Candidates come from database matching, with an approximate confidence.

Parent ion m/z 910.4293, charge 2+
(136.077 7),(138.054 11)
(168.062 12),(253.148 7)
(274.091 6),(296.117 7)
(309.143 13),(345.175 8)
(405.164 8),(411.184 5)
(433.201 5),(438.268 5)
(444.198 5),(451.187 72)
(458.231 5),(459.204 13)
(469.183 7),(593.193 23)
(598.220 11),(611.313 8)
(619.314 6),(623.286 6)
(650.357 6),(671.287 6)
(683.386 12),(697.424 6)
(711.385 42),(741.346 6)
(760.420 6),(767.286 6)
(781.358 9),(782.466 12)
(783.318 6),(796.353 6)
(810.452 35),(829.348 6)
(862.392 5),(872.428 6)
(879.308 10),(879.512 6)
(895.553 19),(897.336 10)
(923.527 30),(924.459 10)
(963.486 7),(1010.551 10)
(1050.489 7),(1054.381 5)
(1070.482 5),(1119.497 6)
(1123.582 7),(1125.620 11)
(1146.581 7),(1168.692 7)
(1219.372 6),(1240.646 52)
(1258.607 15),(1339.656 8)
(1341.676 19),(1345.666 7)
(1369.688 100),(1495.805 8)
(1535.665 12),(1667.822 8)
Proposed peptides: {"(ac)-ATRSPGVVISDDEPGYD": "99%"}
Mods: acetylation on the N-terminus
Formula: C77H118N20O31
Calculated monoisotopic mass: 1818.8272 Da
Share of listed intensity explained: 54%
Backbone bonds with an ion: 8 of 16
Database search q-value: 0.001
Organism: Homo sapiens
Observed mass: 1818.844 Da
Order taken from the database: A1-S4, P5-V7, P14-D17
Interpreted peaks:
- 451.187: y4
- 897.336: y8
- 458.231: b4
- 711.385: b7
- 810.452: b8
- 923.527: b9
- 1010.551: b10
- 1125.620: b11
- 1240.646: b12
- 1369.688: b13
- 879.308: y8-H2O
- 683.386: a7
- 782.466: a8
- 895.553: a9
- 1341.676: a13
- 136.077: imm(Y)

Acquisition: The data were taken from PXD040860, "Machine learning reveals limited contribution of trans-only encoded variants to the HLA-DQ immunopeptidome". Species: Homo sapiens. The sample: run type: fraction series; strain: IHW09093; material: HLA-homozygous B lymphoblastoid cells; medium: RPMI with 15% fetal bovine serum and sodium pyruvate; extract: HLA-DQ-bound peptides (SPVL3 antibody affinity eluate); fraction: RP-HPLC fraction 20. Keep in mind that nobody digested this sample with a protease before measuring it. The spectra were recorded on TripleTOF 5600.